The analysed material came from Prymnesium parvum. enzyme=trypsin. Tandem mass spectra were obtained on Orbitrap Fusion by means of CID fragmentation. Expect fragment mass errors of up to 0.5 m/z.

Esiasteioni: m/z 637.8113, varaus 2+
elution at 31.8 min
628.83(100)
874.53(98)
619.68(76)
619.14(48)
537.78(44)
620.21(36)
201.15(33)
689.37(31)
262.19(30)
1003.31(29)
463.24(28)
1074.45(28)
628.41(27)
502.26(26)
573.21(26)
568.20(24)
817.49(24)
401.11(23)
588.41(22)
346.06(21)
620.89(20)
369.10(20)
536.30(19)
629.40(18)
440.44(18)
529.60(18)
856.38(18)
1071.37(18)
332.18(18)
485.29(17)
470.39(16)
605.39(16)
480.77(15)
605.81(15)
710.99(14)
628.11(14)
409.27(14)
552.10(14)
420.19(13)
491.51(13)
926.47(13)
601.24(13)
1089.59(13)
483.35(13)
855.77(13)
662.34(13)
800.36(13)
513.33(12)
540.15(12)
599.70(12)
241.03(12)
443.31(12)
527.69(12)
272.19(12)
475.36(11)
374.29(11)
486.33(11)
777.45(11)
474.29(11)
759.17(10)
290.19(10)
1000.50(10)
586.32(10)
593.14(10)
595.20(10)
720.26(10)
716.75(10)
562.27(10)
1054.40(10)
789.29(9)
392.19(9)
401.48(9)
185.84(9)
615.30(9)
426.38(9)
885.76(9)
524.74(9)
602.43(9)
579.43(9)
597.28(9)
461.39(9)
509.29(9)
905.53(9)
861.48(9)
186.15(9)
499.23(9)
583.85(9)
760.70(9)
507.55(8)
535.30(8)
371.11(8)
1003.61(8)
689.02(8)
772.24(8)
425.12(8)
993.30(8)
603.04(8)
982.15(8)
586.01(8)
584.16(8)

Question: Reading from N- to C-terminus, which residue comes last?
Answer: Lysine, written K.

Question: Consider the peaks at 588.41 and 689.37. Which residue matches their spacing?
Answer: Observed 100.96, residue mass 101.05, matched to threonine (T).

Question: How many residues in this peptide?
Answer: 14 residues long.

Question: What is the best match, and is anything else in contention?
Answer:
* AEAEGGATLEAAGK, near certain, 99%

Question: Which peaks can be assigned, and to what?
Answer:
346.06,y4
475.36,y5 +E
588.41,y6 +L
689.37,y7 +T
817.49,y9 +GA
874.53,y10 +G
1003.31,y11 +E
1074.45,y12 +A
537.78,y12++
201.15,b2 +AE
272.19,b3 +A
401.11,b4 +E
586.32,b7 +GGA
800.36,b9 +TL
1000.50,b11 +EA
1071.37,b12 +A
186.15,y2-H2O
568.20,b7-H2O
628.83,parent-H2O++

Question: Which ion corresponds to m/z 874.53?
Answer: It is y10 at m/z 874.53: the last 10 residues (GGATLEAAGK), charge 1+.

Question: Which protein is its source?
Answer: Uncharacterized protein (AB1Y20_010254, A0AB34K6V8), residues 191 to 204.